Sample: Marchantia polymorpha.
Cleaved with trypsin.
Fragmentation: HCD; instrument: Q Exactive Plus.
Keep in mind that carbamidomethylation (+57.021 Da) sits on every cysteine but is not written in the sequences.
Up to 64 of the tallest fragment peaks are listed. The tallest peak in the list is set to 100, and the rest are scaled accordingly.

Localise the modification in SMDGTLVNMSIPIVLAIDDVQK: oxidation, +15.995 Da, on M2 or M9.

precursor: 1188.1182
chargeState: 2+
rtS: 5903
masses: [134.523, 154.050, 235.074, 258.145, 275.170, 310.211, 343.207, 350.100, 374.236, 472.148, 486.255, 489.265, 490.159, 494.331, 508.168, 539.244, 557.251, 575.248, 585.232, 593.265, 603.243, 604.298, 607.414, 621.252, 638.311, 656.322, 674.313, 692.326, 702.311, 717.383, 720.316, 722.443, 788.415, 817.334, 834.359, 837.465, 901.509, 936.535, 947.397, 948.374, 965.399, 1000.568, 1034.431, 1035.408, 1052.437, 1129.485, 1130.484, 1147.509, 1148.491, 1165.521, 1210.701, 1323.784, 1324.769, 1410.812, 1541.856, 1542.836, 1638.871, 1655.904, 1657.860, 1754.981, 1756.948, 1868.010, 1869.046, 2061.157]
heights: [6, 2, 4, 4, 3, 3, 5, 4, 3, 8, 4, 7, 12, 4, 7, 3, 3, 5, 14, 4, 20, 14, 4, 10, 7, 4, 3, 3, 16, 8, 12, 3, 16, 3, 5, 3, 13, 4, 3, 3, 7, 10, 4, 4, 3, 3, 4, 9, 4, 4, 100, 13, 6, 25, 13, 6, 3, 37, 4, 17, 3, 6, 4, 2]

There is a fit between y14 at 1541.856, y15 at 1655.904 and y16 at 1754.981 and M2, and none between y14 at 1541.856, y15 at 1655.904 and y16 at 1754.981 and M9. SM[+15.9949]DGTLVNMSIPIVLAIDDVQK, with M2 as the site.

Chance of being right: 99%
Interpreted peaks: b2 at 235.074, y2-NH3 at 258.145, y2 at 275.170, internal PIV at 310.211, b3 at 350.100, y3 at 374.236, y4 at 489.265, b5-H2O at 490.159, internal PIVLA at 494.331, b5 at 508.168, b6-CH4SO at 557.251, b6-H2O at 603.243, y5 at 604.298, internal PIVLAI at 607.414, b6 at 621.252, b7-CH4SO at 656.322, a7 at 692.326, b7-H2O at 702.311, y6 at 717.383, b7 at 720.316, y7 at 788.415, b8-NH3 at 817.334, b8 at 834.359, y8 at 901.509, b9-H2O at 947.397, b9-NH3 at 948.374, b9 at 965.399, y9 at 1000.568, b10-H2O at 1034.431, b10-NH3 at 1035.408, b10 at 1052.437, b11-H2O at 1147.509, b11-NH3 at 1148.491, b11 at 1165.521, y11 at 1210.701, y12 at 1323.784, y13 at 1410.812, y14 at 1541.856, y15-NH3 at 1638.871, y15 at 1655.904, y16 at 1754.981